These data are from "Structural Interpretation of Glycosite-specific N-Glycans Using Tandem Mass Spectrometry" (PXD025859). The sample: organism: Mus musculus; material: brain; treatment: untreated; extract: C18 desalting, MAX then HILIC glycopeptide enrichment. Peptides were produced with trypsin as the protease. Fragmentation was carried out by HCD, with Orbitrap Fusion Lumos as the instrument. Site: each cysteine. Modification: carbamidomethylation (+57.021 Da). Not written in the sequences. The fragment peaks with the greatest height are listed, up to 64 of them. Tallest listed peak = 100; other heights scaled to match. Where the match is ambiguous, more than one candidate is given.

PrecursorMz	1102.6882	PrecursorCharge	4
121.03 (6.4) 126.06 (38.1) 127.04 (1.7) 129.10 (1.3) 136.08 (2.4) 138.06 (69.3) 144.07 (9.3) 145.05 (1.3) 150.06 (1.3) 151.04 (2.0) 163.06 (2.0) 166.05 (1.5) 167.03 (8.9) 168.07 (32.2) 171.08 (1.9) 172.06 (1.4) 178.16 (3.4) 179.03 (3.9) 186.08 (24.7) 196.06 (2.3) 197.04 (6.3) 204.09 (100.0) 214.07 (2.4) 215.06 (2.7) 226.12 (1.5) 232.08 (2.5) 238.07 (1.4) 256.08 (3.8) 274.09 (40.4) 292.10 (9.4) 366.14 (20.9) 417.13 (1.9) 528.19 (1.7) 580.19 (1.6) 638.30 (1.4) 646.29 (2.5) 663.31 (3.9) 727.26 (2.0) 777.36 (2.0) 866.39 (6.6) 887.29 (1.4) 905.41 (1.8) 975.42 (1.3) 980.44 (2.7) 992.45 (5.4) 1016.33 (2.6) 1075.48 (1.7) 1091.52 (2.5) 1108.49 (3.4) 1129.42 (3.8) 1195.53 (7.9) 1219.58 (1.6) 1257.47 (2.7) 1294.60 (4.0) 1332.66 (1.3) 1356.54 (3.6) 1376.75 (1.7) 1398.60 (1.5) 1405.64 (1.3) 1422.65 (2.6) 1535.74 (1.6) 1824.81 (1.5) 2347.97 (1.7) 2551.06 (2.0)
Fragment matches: 663.31 (y6); 777.36 (y7); 905.41 (y9); 992.45 (y10); 1091.52 (y11); 1219.58 (y12); 1332.66 (y13); 417.13 (b4); 580.19 (b5); 727.26 (b6); 887.29 (b7); 1016.33 (b8); 1129.42 (b9); 1257.47 (b10); 1356.54 (b11); 129.10 (y1-H2O); 646.29 (y6-NH3); 975.42 (y10-NH3); 138.06 (ox HexNAc fragment); 144.07 (ox HexNAc fragment); 168.07 (ox HexNAc-2H2O); 186.08 (ox HexNAc-H2O); 204.09 (ox HexNAc); 274.09 (ox NeuAc-H2O); 292.10 (ox NeuAc); 366.14 (ox HexHexNAc); 528.19 (ox Hex2HexNAc); 2347.97 (Y0); 2551.06 (Y1); 136.08 (imm(Y))
Proposed peptide: DEGDYFCELQVSGANPMSSNK plus an N-glycan near 2060 Da; its composition is open
Estimated confidence: 90%
Precursor neutral mass: 4406.724 Da